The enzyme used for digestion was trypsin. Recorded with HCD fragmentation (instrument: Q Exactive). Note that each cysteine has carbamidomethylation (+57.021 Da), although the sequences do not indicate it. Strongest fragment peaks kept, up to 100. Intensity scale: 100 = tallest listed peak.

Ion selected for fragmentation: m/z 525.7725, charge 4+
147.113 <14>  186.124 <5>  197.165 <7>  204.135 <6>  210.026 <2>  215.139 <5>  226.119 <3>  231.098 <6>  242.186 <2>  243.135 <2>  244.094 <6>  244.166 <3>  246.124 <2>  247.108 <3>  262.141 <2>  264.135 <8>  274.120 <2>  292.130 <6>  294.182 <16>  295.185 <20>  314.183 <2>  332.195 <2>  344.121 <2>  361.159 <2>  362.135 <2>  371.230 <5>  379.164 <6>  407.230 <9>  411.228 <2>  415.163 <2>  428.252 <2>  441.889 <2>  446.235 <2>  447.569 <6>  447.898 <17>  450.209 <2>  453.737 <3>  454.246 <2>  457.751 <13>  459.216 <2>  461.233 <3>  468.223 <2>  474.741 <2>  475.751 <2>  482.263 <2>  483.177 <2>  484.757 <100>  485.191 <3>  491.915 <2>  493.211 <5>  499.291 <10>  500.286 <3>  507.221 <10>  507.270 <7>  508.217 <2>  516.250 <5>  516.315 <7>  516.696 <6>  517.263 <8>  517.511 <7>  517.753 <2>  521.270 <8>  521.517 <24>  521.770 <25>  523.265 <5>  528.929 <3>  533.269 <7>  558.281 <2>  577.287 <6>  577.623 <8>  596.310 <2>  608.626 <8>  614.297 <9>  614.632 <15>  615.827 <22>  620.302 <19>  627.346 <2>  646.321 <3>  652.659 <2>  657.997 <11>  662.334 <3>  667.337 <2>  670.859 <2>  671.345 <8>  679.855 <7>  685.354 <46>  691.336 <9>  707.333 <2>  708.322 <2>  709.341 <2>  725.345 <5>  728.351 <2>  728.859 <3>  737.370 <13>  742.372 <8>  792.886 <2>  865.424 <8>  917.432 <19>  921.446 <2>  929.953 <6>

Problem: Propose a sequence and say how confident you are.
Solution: KIEGAQN[Deamidated]QGKKPEGTSNQGK (confidence 98%)

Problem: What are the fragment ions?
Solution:
- 147.113: y1
- 186.124: y2-H2O
- 204.135: y2
- 242.186: b2
- 314.183: y3-H2O
- 332.195: y3
- 371.230: b3
- 411.228: b4-NH3
- 428.252: b4
- 446.235: y4
- 450.209: y9-H2O^2
- 459.216: y9^2
- 482.263: b5-NH3
- 491.915: y14^3
- 499.291: b5
- 521.270: prec-H2O^4
- 521.517: prec-NH3^4
- 521.770: prec-NH3^4 13C
- 523.265: y10^2
- 533.269: y5
- 558.281: y16^3
- 577.287: y17^3
- 577.623: y17^3 13C
- 615.827: y12^2
- 620.302: y18^3
- 627.346: b6
- 657.997: y19^3
- 671.345: y13-NH3^2
- 679.855: y13^2
- 691.336: y7
- 725.345: b7-NH3
- 728.859: y14-NH3^2
- 737.370: y14^2
- 742.372: b7
- 792.886: y15-NH3^2
- 865.424: y17^2
- 917.432: y9
- 921.446: y18-NH3^2
- 929.953: y18^2

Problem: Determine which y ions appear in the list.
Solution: y1, y2, y3, y4, y5, y7, y9, y10, y12, y13, y14, y16, y17, y18 and y19.